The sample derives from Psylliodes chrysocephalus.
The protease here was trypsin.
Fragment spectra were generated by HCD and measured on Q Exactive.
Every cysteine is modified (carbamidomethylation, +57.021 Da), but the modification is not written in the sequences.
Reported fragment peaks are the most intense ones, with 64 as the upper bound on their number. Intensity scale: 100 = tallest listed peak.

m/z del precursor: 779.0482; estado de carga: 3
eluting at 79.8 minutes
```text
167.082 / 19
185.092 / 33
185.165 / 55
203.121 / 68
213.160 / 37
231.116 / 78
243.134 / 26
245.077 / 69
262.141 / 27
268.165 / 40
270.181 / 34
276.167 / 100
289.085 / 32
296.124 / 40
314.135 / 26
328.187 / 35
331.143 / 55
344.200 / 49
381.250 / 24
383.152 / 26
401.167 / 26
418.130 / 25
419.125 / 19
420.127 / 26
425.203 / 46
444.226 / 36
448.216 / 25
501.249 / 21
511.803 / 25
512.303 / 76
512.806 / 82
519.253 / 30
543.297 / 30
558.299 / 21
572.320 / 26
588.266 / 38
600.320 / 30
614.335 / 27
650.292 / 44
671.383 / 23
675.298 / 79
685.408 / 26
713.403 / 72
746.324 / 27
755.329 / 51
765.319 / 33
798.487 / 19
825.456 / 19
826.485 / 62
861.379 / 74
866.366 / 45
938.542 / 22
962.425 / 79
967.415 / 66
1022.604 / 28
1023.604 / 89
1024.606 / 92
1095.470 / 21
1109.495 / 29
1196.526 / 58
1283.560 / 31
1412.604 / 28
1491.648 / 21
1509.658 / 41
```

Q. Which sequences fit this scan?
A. IVGICLGIPSESFTWSYYDK (prob. 0.99)

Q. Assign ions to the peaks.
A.
  262.141 y2
  425.203 y3
  588.266 y4
  675.298 y5
  861.379 y6
  962.425 y7
  1109.495 y8
  1196.526 y9
  1412.604 y11
  1509.658 y12
  755.329 y12++
  213.160 b2
  270.181 b3
  543.297 b5
  713.403 b7
  826.485 b8
  1491.648 y12-H2O
  746.324 y12-H2O++
  185.165 a2
  685.408 a7
  798.487 a8
  268.165 internal-GIP
  296.124 internal-PSE-H2O
  314.135 internal-PSE
  331.143 internal-GIC
  381.250 internal-LGIP
  401.167 internal-PSES
  444.226 internal-GICL

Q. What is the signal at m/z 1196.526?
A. m/z 1196.526 is assigned as y9, that is, the last 9 residues (SFTWSYYDK), charge 1+.

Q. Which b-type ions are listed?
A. b2, b3, b5, b7 and b8.

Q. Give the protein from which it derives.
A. Bleomycin hydrolase (PSYICH_LOCUS9097, A0A9P0CQS6), residues 224 to 243.

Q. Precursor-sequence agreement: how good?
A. Theoretical m/z 779.0487; mass error -0.6 ppm.